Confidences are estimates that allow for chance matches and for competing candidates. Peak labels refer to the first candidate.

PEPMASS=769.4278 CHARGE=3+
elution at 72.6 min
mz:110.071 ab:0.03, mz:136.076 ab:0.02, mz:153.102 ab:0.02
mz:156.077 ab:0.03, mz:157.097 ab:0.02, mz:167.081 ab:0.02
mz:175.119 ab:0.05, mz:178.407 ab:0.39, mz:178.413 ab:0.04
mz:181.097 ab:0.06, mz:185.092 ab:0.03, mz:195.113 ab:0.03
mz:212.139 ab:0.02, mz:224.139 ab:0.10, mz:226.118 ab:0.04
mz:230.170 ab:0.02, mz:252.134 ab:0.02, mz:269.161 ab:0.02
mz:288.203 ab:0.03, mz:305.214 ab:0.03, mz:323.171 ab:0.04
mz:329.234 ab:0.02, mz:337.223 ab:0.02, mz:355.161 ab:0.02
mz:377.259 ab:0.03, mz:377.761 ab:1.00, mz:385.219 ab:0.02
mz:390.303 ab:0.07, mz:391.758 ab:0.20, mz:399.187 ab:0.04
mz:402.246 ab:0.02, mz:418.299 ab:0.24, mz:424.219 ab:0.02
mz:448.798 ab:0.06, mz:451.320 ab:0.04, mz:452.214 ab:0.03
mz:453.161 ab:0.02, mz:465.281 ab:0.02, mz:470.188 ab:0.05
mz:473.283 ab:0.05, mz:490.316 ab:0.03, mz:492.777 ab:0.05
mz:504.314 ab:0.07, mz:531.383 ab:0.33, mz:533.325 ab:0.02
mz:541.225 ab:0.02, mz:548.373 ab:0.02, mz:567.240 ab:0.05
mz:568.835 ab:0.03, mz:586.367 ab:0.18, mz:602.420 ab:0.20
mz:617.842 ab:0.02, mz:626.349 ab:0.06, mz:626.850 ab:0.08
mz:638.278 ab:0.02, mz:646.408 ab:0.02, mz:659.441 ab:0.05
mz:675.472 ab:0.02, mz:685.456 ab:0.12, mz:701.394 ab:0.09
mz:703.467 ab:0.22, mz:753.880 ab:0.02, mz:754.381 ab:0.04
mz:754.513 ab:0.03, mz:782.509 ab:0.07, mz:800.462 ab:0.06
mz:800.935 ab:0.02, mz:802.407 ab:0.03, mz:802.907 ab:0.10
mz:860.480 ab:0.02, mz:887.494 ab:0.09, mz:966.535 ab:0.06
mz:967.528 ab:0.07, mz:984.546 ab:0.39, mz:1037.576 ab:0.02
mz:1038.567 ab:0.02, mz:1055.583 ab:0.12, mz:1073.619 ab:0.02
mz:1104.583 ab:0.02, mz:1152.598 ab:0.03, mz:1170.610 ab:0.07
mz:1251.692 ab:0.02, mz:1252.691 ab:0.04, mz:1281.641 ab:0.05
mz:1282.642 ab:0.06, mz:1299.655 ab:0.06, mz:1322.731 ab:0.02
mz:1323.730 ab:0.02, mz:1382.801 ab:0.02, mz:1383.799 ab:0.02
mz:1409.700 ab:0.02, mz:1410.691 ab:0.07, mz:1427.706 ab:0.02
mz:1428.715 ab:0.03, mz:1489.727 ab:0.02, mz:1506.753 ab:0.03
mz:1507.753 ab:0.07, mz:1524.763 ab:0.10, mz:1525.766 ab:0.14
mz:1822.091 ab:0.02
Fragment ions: no ion series assigned
Likeliest peptide: no reliable match
Precursor neutral mass: 2305.262 Da

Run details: The biological material was derived from Homo sapiens. Experimental condition: strain: HCT116; material: cell lysate; extract: soluble fraction after 48-58 °C heat gradient; multiplexed treatments: water control, O-acetyl-ADP-ribose, ADP-ribose, nicotinamide, NAD, AMP (1 mM each). Protease used: trypsin. Recorded with HCD fragmentation (instrument: Orbitrap Fusion Lumos).